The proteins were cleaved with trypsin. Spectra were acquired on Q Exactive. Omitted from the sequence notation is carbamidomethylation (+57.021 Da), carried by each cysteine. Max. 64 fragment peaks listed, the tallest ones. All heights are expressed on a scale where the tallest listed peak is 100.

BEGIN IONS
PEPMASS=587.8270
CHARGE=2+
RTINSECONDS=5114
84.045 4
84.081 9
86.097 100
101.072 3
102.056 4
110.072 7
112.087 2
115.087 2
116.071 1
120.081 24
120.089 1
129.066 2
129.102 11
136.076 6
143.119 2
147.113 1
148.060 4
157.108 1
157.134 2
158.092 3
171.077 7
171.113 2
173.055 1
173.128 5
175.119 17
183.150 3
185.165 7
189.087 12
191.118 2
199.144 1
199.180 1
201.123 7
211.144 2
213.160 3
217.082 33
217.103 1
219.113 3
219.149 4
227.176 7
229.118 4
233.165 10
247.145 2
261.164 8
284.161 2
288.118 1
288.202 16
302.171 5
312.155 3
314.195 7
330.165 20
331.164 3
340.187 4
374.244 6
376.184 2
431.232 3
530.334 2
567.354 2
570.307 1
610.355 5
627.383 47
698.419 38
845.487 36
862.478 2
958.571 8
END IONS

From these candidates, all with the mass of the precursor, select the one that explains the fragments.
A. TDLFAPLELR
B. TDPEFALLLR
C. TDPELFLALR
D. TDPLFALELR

It is A, TDLFAPLELR. b and y ions matched: 10 for A, 4 for B, 4 for C and 5 for D.

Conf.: 99%
Interpreted peaks: imm. E-H2O at 84.045 | imm. L/I at 86.097 | imm. E at 102.056 | imm. R-NH3 at 112.087 | imm. F at 120.081 | y1-H2O at 157.108 | y1-NH3 at 158.092 | y1 at 175.119 | int(PL-CO) at 183.150 | a2 at 189.087 | int(FA-CO) at 191.118 | int(DL-CO) at 201.123 | int(PL) at 211.144 | b2 at 217.082 | int(FA) at 219.113 | int(DL) at 229.118 | y2 at 288.202 | a3 at 302.171 | b3-H2O at 312.155 | y5²⁺ at 314.195 | b3 at 330.165 | int(PLE) at 340.187 | int(DLF) at 376.184 | y4 at 530.334 | y5-NH3 at 610.355 | y5 at 627.383 | y6 at 698.419 | y7 at 845.487 | y8 at 958.571